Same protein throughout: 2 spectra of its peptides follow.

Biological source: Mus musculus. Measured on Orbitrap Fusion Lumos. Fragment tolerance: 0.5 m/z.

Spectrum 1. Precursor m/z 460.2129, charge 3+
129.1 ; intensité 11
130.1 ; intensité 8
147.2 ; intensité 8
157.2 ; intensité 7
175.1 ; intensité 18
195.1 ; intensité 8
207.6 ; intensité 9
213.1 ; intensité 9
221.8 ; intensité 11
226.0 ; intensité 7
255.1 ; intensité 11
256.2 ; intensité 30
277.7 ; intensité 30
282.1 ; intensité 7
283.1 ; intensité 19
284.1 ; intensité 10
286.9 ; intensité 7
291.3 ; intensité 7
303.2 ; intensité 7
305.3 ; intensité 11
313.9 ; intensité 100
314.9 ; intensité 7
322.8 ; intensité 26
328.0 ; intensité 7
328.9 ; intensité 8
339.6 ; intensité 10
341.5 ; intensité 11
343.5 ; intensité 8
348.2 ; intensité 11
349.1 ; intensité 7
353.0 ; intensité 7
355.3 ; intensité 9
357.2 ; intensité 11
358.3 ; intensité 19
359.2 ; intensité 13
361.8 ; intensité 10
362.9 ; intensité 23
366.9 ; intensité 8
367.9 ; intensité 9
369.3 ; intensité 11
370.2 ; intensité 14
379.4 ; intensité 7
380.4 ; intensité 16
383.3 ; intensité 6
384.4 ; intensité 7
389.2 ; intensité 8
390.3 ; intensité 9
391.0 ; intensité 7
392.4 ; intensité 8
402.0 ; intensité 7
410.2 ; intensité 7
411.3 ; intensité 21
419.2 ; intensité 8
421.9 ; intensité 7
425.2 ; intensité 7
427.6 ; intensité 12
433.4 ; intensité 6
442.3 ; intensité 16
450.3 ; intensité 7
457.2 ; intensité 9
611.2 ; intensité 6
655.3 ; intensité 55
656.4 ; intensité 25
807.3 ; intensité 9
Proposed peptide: RRES[+79.9663]DPTGPQR
How sure: almost certain
Close rivals: none close
Labelled peaks: y1 = 175.1; y2 = 303.2; y4 = 457.2; y6 = 655.3; b3 = 442.3; b3^2 = 221.8; b4^2 = 305.3; b5^2 = 362.9; b6^2 = 411.3; b3-NH3 = 425.2; b4-H3PO4^2 = 256.2; b5-H3PO4^2 = 313.9; a1 = 129.1; p-H3PO4^3 = 427.6; y6 iso1 = 656.4

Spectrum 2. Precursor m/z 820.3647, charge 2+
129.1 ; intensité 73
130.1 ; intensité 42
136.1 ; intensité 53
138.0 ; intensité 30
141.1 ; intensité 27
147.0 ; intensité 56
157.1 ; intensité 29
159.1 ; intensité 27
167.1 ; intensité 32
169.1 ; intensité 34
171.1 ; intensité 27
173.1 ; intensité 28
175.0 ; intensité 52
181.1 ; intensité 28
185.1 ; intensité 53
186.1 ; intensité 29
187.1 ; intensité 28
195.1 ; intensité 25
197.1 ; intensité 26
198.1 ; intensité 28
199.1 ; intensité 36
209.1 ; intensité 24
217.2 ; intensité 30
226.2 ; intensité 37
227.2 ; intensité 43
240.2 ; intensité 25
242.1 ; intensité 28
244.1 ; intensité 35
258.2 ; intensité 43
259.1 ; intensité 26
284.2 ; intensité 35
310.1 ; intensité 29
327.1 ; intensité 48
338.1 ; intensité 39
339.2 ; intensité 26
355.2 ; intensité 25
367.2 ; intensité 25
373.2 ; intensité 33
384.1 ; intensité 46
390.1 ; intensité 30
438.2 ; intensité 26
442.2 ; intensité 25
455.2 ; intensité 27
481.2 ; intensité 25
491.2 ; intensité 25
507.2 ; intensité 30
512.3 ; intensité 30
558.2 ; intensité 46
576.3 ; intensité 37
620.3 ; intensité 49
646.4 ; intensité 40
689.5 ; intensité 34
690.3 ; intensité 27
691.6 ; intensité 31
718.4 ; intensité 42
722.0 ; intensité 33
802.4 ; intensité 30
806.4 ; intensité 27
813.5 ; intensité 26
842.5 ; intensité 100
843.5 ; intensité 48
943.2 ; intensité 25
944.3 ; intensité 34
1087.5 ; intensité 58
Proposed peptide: S[+79.9663]QEGAPSTLLADDQK
How sure: highly likely
Close rivals: none close
Labelled peaks: y1 = 147.0; y3 = 390.1; y5 = 576.3; y6 = 689.5; y7 = 802.4; y10 = 1087.5; y1-H2O = 129.1; b2-H3PO4 = 198.1; b3-H3PO4 = 327.1; b4-H3PO4 = 384.1; b5-H3PO4 = 455.2

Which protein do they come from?
Tau-tubulin kinase 1 (Ttbk1, Q6PCN3).

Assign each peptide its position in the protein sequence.
RRESDPTGPQR (652-662), SQEGAPSTLLADDQK (794-808).

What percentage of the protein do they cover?
They cover 26 of 1308 residues (2%).